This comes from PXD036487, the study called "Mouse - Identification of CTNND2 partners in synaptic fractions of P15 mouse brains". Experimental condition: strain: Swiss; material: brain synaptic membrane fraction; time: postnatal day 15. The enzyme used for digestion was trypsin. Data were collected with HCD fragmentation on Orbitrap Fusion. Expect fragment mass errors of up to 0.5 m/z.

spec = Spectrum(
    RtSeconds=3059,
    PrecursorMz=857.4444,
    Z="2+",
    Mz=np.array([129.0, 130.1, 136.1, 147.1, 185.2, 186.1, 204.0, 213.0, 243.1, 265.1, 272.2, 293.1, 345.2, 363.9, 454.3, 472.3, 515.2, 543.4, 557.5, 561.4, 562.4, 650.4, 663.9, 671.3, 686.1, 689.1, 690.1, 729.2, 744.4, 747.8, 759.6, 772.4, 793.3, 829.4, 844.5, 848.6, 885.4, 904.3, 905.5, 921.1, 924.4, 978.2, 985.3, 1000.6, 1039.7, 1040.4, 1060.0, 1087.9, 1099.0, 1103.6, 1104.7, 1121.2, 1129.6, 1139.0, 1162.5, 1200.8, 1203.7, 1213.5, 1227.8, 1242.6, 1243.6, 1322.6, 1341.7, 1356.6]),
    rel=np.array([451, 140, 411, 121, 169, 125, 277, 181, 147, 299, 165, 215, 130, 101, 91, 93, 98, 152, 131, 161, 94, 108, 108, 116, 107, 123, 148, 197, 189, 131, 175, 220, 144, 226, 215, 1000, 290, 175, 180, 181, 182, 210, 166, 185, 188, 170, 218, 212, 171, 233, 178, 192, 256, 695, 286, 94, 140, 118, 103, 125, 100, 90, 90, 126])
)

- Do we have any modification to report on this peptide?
  No, none to report.

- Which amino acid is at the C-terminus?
  Residue: lysine (K).

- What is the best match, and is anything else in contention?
  EKDVLEDIPRWEGK
Probability correct: 99%

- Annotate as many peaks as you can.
  129.0 y1-18, 147.1 y1, 204.0 y2, 345.2 a3, 454.3 b4-18, 472.3 b4, 557.5 a5, 671.3 y11^2, 729.2 y12^2, 772.4 y6, 829.4 b7, 848.6 prec-18^2, 885.4 y7, 924.4 b8-18, 1000.6 y8, 1039.7 b9, 1129.6 y9, 1242.6 y10, 1243.6 y10 M+1, 1341.7 y11

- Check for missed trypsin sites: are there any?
  Yes, 2; the enzyme did not cut after K2 and R10.